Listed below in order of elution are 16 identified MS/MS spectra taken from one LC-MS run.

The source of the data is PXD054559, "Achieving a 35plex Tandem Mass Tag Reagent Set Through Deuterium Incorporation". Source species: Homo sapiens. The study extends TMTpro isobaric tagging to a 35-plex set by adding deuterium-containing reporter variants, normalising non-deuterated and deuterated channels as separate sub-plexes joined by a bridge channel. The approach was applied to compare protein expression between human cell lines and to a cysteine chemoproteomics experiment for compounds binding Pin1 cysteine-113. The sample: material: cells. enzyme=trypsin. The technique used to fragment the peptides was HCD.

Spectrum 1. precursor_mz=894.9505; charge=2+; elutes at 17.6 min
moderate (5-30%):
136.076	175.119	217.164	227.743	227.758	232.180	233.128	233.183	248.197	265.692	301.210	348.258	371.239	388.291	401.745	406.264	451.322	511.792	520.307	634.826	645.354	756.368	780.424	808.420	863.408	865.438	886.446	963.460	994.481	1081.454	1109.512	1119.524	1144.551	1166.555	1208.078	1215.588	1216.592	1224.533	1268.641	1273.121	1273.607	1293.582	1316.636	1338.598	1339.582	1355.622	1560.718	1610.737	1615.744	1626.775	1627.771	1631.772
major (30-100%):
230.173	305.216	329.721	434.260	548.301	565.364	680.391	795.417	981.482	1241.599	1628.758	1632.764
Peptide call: [TMTpro]-ENPYGEDDNK[TMTpro] [confident]
Theoretical neutral mass: 1787.8823 Da
Matched peaks: 136.076 (Y immonium); 305.216 (intact tag); 406.264 (a1+); 434.260 (b1+); 451.322 (y1+); 520.307 (a2+); 548.301 (b2+); 565.364 (y2+); 645.354 (b3+); 680.391 (y3+); 780.424 (a4+); 795.417 (y4+); 808.420 (b4+); 865.438 (b5+); 981.482 (y6+); 994.481 (b6+); 1109.512 (b7+); 1144.551 (y7+); 1224.533 (b8+); 1241.599 (y8+)

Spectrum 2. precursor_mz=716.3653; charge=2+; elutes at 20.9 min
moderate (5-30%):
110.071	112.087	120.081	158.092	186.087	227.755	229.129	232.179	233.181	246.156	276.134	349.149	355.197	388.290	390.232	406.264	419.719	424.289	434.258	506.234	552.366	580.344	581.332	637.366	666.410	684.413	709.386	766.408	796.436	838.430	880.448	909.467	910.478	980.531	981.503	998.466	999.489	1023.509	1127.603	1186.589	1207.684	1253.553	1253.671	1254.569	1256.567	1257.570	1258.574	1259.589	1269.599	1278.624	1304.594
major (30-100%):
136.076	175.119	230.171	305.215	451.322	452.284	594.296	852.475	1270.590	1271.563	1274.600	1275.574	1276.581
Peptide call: [TMTpro]-EFQEANYAR [confident]
Theoretical neutral mass: 1430.7115 Da
Matched peaks: 112.087 (R-NH3 immonium); 120.081 (F immonium); 136.076 (Y immonium); 158.092 (y1-NH3+); 175.119 (y1+); 229.129 (y2-NH3+); 246.156 (y2+); 305.215 (intact tag); 349.149 (int ANY); 406.264 (a1+); 434.258 (b1+); 506.234 (y4-NH3+); 581.332 (b2+); 594.296 (y5+); 709.386 (b3+); 838.430 (b4+); 909.467 (b5+); 998.466 (y8+); 1023.509 (b6+); 1186.589 (b7+)
Probably co-isolated: [TMTpro]-FQGENTK[TMTpro]/2 at m/z 716.41, with 451.322 (y1+); 552.366 (y2+); 580.344 (b2+); 637.366 (b3+); 666.410 (y3+); 766.408 (b4+); 852.475 (y5+); 880.448 (b5+); 980.531 (y6+); 981.503 (b6+)

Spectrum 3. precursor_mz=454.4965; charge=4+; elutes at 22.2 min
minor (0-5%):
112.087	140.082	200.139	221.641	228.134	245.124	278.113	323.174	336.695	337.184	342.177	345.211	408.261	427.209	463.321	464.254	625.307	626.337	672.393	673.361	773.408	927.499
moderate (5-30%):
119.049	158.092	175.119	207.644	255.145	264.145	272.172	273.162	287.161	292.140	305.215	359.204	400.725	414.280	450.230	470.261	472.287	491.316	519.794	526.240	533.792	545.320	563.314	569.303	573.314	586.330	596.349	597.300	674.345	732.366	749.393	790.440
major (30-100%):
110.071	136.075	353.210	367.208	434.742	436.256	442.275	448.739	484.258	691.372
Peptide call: [TMTpro]-HPGHYAVYNLSPR [confident]
Theoretical neutral mass: 1813.9548 Da
Matched peaks: 110.071 (H immonium); 112.087 (R-NH3 immonium); 136.075 (Y immonium); 158.092 (y1-NH3+); 175.119 (y1+); 221.641 (b1++); 228.134 (y4-NH3++); 255.145 (y2-NH3+); 272.172 (y2+); 278.113 (int YN); 292.140 (int PGH); 305.215 (intact tag); 323.174 (b6+++); 342.177 (y3-NH3+); 359.204 (y3+); 367.208 (b4++); 414.280 (a1+); 442.275 (b1+); 448.739 (b5++); 472.287 (y4+); 484.258 (b6++); 526.240 (int PGHYA); 533.792 (b7++); 569.303 (y5-NH3+); 586.330 (y5+); 596.349 (b3+); 625.307 (int PGHYAV); 732.366 (y6-NH3+); 749.393 (y6+)
Probably co-isolated: [TMTpro]-MHVQLSTSR/3 at m/z 454.92, with 450.230 (y4+); 563.314 (y5+); 573.314 (b2+); 691.372 (y6+); 790.440 (y7+); 927.499 (y8+)

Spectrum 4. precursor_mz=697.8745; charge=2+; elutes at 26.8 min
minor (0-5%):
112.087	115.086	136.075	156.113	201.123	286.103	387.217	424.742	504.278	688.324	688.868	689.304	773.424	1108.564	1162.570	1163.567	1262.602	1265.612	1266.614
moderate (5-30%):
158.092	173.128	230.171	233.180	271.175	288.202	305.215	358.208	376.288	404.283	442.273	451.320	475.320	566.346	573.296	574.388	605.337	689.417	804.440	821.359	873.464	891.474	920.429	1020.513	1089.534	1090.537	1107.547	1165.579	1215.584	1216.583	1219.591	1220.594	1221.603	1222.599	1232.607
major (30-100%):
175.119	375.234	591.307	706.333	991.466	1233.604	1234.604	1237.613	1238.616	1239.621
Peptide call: [TMTpro]-VAVDDSESLR [confident]
Theoretical neutral mass: 1393.7374 Da
Matched peaks: 112.087 (R-NH3 immonium); 158.092 (y1-NH3+); 173.128 (int SL-CO); 175.119 (y1+); 201.123 (int SL); 271.175 (y2-NH3+); 288.202 (y2+); 305.215 (intact tag); 358.208 (y3-NH3+); 375.234 (y3+); 376.288 (a1+); 404.283 (b1+); 475.320 (b2+); 504.278 (y4+); 573.296 (y5-H2O+); 574.388 (b3+); 591.307 (y5+); 688.324 (y6-H2O+); 688.868 (precursor-H2O++); 689.304 (y6-NH3+); 689.417 (b4+); 706.333 (y6+); 804.440 (b5+); 821.359 (y7+); 873.464 (b6-H2O+); 891.474 (b6+); 920.429 (y8+); 991.466 (y9+); 1020.513 (b7+); 1089.534 (b8-H2O+); 1107.547 (b8+)

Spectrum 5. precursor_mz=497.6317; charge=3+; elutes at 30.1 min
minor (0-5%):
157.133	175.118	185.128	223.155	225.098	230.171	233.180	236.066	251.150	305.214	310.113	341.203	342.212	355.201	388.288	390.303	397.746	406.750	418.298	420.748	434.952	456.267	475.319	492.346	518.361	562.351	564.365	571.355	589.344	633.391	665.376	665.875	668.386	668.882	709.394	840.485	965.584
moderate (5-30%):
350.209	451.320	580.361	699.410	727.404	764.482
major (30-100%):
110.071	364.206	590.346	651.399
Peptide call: [TMTpro]-LGDHLAEK[TMTpro] [confident]
Theoretical neutral mass: 1489.8750 Da
Matched peaks: 110.071 (H immonium); 157.133 (int LA-CO); 185.128 (int LA); 223.155 (int HL-CO); 251.150 (int HL); 305.214 (intact tag); 310.113 (int GDH); 355.201 (b4-H2O++); 364.206 (b4++); 390.303 (a1+); 418.298 (b1+); 420.748 (b5++); 451.320 (y1+); 456.267 (b6++); 475.319 (b2+); 562.351 (a3+); 580.361 (y2+); 590.346 (b3+); 633.391 (y3-H2O+); 651.399 (y3+); 699.410 (a4+); 709.394 (b4-H2O+); 727.404 (b4+); 764.482 (y4+); 840.485 (b5+)

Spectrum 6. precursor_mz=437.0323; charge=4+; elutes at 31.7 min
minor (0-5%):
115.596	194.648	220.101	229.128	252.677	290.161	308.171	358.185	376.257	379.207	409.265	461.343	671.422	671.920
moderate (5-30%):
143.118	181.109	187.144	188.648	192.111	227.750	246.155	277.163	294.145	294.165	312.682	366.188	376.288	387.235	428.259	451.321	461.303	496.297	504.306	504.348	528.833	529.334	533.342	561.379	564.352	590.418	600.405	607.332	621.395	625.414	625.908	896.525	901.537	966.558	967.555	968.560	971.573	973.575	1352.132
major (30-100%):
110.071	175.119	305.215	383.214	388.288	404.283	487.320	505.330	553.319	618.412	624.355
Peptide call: [TMTpro]-VTIAK[TMTpro]AGIHAR [confident]
Theoretical neutral mass: 1744.0969 Da
Matched peaks: 110.071 (H immonium); 175.119 (y1+); 192.111 (y3++); 229.128 (y2-NH3+); 246.155 (y2+); 277.163 (y5++); 305.215 (intact tag); 308.171 (int GIH); 312.682 (y6++); 366.188 (y3-NH3+); 376.288 (a1+); 379.207 (int AGIH); 383.214 (y3+); 404.283 (b1+); 487.320 (b2-H2O+); 496.297 (y4+); 504.348 (int AK[TMTpro]); 505.330 (b2+); 528.833 (y7++); 529.334 (y7++ isotope); 553.319 (y5+); 561.379 (b5++); 564.352 (y8++); 590.418 (a3+); 600.405 (b3-H2O+); 607.332 (y6-NH3+); 618.412 (b3+); 624.355 (y6+); 625.414 (b7++); 671.422 (y10++); 671.920 (y10++ isotope)

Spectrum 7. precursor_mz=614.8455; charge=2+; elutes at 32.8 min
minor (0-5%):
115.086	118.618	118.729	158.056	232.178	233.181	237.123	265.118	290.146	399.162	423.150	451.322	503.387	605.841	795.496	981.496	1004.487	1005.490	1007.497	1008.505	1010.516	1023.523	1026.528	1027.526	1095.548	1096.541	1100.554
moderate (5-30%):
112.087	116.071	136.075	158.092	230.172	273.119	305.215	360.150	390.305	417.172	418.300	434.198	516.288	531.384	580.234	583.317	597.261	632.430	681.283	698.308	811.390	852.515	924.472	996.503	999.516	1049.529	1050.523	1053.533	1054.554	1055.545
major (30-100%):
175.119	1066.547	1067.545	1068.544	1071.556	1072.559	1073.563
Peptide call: [TMTpro]-LITYGSDR [confident]
Theoretical neutral mass: 1227.6784 Da
Matched peaks: 112.087 (R-NH3 immonium); 136.075 (Y immonium); 158.092 (y1-NH3+); 175.119 (y1+); 273.119 (y2-NH3+); 290.146 (y2+); 305.215 (intact tag); 360.150 (y3-NH3+); 390.305 (a1+); 417.172 (y4-NH3+); 418.300 (b1+); 423.150 (int YGSD); 434.198 (y4+); 503.387 (a2+); 531.384 (b2+); 580.234 (y5-NH3+); 597.261 (y5+); 605.841 (precursor-H2O++); 632.430 (b3+); 681.283 (y6-NH3+); 698.308 (y6+); 795.496 (b4+); 811.390 (y7+); 852.515 (b5+)

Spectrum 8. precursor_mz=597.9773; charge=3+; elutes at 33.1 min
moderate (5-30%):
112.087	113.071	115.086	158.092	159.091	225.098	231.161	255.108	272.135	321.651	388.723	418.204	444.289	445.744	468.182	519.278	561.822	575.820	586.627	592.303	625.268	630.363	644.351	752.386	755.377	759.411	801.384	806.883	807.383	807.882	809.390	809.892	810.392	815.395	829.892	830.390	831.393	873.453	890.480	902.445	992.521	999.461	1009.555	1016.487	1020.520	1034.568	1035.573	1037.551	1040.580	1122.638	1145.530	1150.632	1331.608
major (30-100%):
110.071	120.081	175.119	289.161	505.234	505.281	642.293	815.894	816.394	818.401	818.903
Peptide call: [TMTpro]-RWENFIHSENR [confident]
Theoretical neutral mass: 1790.9137 Da
Matched peaks: 110.071 (H immonium); 112.087 (R-NH3 immonium); 120.081 (F immonium); 158.092 (y1-NH3+); 159.091 (W immonium); 175.119 (y1+); 225.098 (int HS); 231.161 (b1++); 272.135 (y2-NH3+); 289.161 (y2+); 321.651 (y5++); 388.723 (b3++); 418.204 (y3+); 445.744 (b4++); 468.182 (int HSEN); 505.234 (y4+); 519.278 (b5++); 575.820 (b6++); 592.303 (precursor-NH3+++); 625.268 (y5-NH3+); 630.363 (b2-NH3+); 642.293 (y5+); 644.351 (b7++); 752.386 (b9++); 755.377 (y6+); 759.411 (b3-NH3+); 873.453 (b4-NH3+); 890.480 (b4+); 902.445 (y7+); 999.461 (y8-NH3+); 1009.555 (a5+); 1016.487 (y8+); 1020.520 (b5-NH3+); 1037.551 (b5+); 1122.638 (a6+); 1145.530 (y9+); 1150.632 (b6+); 1331.608 (y10+)

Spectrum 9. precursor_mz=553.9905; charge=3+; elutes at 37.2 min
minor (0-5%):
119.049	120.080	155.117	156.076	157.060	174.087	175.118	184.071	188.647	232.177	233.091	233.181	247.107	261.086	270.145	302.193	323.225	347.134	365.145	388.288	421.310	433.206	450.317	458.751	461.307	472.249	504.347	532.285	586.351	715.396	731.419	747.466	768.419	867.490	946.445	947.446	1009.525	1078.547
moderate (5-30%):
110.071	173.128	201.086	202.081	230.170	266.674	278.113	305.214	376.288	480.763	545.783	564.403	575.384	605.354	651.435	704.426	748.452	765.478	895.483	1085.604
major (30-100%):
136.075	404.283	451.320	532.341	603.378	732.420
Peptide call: [TMTpro]-VQAEYNSIK[TMTpro] [confident]
Theoretical neutral mass: 1658.9489 Da
Matched peaks: 136.075 (Y immonium); 174.087 (int NS-CO); 184.071 (int NS-H2O); 201.086 (int AE); 202.081 (int NS); 278.113 (int YN); 305.214 (intact tag); 347.134 (int YNS-H2O); 365.145 (int YNS); 376.288 (a1+); 404.283 (b1+); 451.320 (y1+); 504.347 (a2+); 532.341 (b2+); 564.403 (y2+); 575.384 (a3+); 586.351 (b3-NH3+); 603.378 (b3+); 651.435 (y3+); 704.426 (a4+); 715.396 (b4-NH3+); 732.420 (b4+); 747.466 (y4-H2O+); 748.452 (y4-NH3+); 765.478 (y4+); 867.490 (a5+); 895.483 (b5+); 1009.525 (b6+); 1078.547 (b7-H2O+)

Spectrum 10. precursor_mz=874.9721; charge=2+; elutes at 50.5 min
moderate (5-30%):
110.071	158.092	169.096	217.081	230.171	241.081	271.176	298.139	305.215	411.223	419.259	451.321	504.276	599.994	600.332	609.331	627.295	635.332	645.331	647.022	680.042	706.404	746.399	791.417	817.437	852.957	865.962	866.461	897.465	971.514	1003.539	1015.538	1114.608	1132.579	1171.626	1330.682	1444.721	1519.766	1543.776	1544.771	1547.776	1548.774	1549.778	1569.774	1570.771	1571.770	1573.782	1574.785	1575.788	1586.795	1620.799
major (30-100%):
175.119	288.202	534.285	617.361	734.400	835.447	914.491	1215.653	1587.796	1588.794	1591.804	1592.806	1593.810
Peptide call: [TMTpro]-NDTVTPAELSELR [confident]
Theoretical neutral mass: 1747.9277 Da
Matched peaks: 158.092 (y1-NH3+); 169.096 (int PA); 175.119 (y1+); 217.081 (int DT); 271.176 (y2-NH3+); 288.202 (y2+); 298.139 (int PAE); 305.215 (intact tag); 411.223 (int PAEL); 419.259 (b1+); 504.276 (y4+); 534.285 (b2+); 600.332 (y5-NH3+); 617.361 (y5+); 627.295 (int PAELSE); 635.332 (b3+); 706.404 (a4+); 734.400 (b4+); 746.399 (y6+); 817.437 (y7+); 835.447 (b5+); 865.962 (precursor-H2O++); 866.461 (precursor-NH3++); 897.465 (y8-NH3+); 914.491 (y8+); 1003.539 (b7+); 1015.538 (y9+); 1114.608 (y10+); 1132.579 (b8+); 1215.653 (y11+); 1330.682 (y12+); 1444.721 (b11-NH3+)

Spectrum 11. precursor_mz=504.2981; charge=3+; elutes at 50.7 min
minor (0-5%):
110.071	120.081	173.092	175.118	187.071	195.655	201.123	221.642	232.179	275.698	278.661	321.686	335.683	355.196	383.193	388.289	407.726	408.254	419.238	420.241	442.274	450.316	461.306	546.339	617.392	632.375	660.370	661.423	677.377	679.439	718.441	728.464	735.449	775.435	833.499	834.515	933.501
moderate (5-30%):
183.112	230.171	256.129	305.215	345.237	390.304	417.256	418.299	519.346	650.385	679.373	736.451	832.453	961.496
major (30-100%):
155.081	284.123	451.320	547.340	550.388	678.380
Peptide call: [TMTpro]-IEMPGEVK[TMTpro] [confident]
Theoretical neutral mass: 1509.8722 Da
Matched peaks: 155.081 (int PG); 187.071 (int GE); 275.698 (y2++); 284.123 (int PGE); 305.215 (intact tag); 383.193 (int PGEV); 390.304 (a1+); 408.254 (y5-H2O++); 417.256 (y5++); 418.299 (b1+); 451.320 (y1+); 519.346 (a2+); 547.340 (b2+); 550.388 (y2+); 650.385 (a3+); 660.370 (b3-H2O+); 661.423 (y3-H2O+); 678.380 (b3+); 718.441 (y4-H2O+); 736.451 (y4+); 775.435 (b4+); 832.453 (b5+); 833.499 (y5+); 933.501 (a6+); 961.496 (b6+)

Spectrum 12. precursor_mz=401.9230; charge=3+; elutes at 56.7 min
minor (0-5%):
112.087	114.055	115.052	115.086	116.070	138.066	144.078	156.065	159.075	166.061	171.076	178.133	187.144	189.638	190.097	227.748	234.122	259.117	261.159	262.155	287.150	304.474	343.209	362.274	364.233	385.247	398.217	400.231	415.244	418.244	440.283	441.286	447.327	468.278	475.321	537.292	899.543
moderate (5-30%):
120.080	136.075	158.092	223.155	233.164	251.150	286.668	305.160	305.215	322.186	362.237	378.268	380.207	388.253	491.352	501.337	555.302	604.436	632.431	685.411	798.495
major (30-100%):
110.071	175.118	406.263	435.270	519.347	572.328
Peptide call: [TMTpro]-TLIHLFR [confident]
Theoretical neutral mass: 1202.7460 Da
Matched peaks: 110.071 (H immonium); 112.087 (R-NH3 immonium); 120.080 (F immonium); 158.092 (y1-NH3+); 175.118 (y1+); 223.155 (int IH-CO); 233.164 (int LF-CO); 251.150 (int IH); 261.159 (int LF); 286.668 (y4++); 305.160 (y2-NH3+); 305.215 (intact tag); 322.186 (y2+); 343.209 (y5++); 364.233 (int LIH); 378.268 (a1+); 385.247 (b4++); 398.217 (int HLF); 406.263 (b1+); 418.244 (y3-NH3+); 435.270 (y3+); 491.352 (a2+); 501.337 (b2-H2O+); 519.347 (b2+); 555.302 (y4-NH3+); 572.328 (y4+); 604.436 (a3+); 632.431 (b3+); 685.411 (y5+); 798.495 (y6+)

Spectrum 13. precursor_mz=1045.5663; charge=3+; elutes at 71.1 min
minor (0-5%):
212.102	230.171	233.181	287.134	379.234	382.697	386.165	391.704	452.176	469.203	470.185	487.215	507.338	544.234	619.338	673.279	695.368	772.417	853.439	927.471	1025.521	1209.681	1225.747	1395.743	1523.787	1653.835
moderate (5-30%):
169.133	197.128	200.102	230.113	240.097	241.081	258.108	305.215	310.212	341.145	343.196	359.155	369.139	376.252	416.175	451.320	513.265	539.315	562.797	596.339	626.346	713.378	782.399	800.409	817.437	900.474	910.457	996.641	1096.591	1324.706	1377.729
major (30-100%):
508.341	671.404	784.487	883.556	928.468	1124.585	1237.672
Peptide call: [TMTpro]-AYSSSQPVISAQEQETQIVLYGK[TMTpro] [confident]
Theoretical neutral mass: 3133.6792 Da
Matched peaks: 169.133 (int PV-CO); 197.128 (int PV); 200.102 (int AQ); 212.102 (int TQ-H2O); 230.113 (int TQ); 240.097 (int QE-H2O); 258.108 (int QE); 287.134 (int SAQ); 305.215 (intact tag); 310.212 (int PVI); 341.145 (int QET-H2O); 343.196 (int TQI); 359.155 (int QET); 376.252 (b1+); 386.165 (int QEQ); 416.175 (int SAQE); 451.320 (y1+); 487.215 (int QETQ); 508.341 (y2+); 539.315 (b2+); 596.339 (int PVISAQ); 626.346 (b3+); 671.404 (y3+); 695.368 (b4-H2O+); 713.378 (b4+); 772.417 (a5+); 782.399 (b5-H2O+); 784.487 (y4+); 800.409 (b5+); 883.556 (y5+); 900.474 (a6+); 910.457 (b6-H2O+); 928.468 (b6+); 996.641 (y6+); 1025.521 (b7+); 1096.591 (a8+); 1124.585 (b8+); 1209.681 (a9+); 1225.747 (y8+); 1237.672 (b9+); 1324.706 (b10+); 1377.729 (b11-H2O+); 1395.743 (b11+); 1523.787 (b12+)

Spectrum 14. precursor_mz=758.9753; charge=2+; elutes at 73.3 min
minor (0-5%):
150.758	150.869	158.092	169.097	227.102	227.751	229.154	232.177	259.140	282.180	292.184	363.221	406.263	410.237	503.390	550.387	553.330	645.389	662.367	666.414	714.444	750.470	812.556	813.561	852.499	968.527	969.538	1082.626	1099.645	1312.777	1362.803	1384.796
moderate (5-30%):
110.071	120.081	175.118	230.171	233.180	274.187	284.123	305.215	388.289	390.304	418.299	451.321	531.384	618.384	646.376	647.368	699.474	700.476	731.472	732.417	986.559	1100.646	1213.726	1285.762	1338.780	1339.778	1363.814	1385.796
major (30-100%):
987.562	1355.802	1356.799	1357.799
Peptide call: [TMTpro]-LLPALQSTITR [confident]
Theoretical neutral mass: 1515.9309 Da
Matched peaks: 158.092 (y1-NH3+); 175.118 (y1+); 259.140 (y2-NH3+); 305.215 (intact tag); 390.304 (a1+); 418.299 (b1+); 503.390 (a2+); 531.384 (b2+); 699.474 (b4+); 750.470 (precursor-NH3++); 812.556 (b5+); 969.538 (y9-NH3+); 986.559 (y9+); 1082.626 (y10-NH3+); 1099.645 (y10+)

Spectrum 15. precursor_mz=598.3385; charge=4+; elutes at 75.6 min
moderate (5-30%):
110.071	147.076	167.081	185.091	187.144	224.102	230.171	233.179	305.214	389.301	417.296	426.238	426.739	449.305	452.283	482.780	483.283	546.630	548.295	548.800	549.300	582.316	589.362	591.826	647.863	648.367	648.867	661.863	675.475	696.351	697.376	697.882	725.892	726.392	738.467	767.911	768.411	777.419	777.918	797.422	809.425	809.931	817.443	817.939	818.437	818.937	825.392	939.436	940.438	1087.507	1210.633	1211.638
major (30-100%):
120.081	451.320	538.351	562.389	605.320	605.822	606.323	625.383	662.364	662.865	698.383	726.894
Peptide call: [TMTpro]-FRQDLMNIAGTTLSSK[TMTpro] [confident]
Theoretical neutral mass: 2389.3285 Da
Matched peaks: 120.081 (F immonium); 305.214 (intact tag); 426.238 (b4++); 451.320 (y1+); 452.283 (b1+); 482.780 (b5++); 483.283 (b5++ isotope); 538.351 (y2+); 548.295 (b6++); 605.320 (b7++); 625.383 (y3+); 661.863 (b8++); 697.376 (b9++); 725.892 (b10++); 738.467 (y4+); 817.939 (b12-H2O++); 818.437 (b12-H2O++ isotope); 818.937 (b12-H2O++ 2nd isotope)

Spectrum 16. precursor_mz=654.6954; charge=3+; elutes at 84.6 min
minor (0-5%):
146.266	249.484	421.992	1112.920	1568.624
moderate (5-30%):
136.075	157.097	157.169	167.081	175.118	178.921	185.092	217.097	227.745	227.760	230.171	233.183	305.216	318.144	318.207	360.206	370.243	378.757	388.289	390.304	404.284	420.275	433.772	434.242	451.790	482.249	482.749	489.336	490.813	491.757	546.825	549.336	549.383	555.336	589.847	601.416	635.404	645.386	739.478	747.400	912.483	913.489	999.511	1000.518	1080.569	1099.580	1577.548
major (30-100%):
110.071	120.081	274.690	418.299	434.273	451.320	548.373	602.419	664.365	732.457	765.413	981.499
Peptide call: [TMTpro]-IM[Oxidation]NSFSVMPSPK[TMTpro] [confident]
Theoretical neutral mass: 1961.0611 Da
Matched peaks: 120.081 (F immonium); 274.690 (y2++); 305.216 (intact tag); 318.207 (y3++); 390.304 (a1+); 418.299 (b1+); 451.320 (y1+); 548.373 (y2+); 635.404 (y3+); 732.457 (y4+); 1000.518 (b6+); 1099.580 (b7+)